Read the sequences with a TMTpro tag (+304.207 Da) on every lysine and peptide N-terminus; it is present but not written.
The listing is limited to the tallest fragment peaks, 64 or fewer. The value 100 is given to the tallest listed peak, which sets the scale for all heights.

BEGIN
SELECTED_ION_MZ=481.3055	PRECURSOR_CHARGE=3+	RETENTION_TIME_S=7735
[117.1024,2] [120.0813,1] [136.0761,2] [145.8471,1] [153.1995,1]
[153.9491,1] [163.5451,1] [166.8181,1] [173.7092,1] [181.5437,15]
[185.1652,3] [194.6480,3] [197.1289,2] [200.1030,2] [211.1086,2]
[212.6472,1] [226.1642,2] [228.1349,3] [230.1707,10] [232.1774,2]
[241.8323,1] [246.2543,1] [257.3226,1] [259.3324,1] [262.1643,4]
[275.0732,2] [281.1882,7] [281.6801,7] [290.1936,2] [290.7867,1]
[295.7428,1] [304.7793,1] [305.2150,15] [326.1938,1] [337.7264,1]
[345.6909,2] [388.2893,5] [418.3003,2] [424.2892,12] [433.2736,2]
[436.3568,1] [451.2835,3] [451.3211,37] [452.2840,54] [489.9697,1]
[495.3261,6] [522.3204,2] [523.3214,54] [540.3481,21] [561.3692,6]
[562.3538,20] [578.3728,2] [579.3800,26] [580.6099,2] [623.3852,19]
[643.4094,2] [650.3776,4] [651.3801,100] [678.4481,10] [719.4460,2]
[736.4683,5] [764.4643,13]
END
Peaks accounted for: 451.3211 [y1], 226.1642 [y1++], 579.3800 [y2], 290.1936 [y2++], 678.4481 [y3], 452.2840 [b1], 523.3214 [b2], 651.3801 [b3], 764.4643 [b4], 561.3692 [y2-H2O], 562.3538 [y2-NH3], 281.6801 [y2-NH3++], 424.2892 [a1], 495.3261 [a2], 623.3852 [a3], 736.4683 [a4], 200.1030 [int. AQ], 228.1349 [int. VQ], 120.0813 [imm. F], 305.2150 [whole tag]
Peptide matches:
1) FAQIVQK (0.99)
Elemental formula: C55[13C]14H114N12[15N]4O16
Monoisotopic mass: 1440.8950 Da
Mass error: -0.2 ppm
Backbone bonds with an ion: 6 of 6
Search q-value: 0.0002

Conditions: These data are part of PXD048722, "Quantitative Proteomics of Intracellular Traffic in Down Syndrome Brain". The sample was prepared from Mus musculus. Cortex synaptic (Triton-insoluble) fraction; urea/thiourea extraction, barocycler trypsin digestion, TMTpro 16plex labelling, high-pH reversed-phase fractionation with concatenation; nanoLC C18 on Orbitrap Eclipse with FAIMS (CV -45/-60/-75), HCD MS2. The sample was digested using trypsin.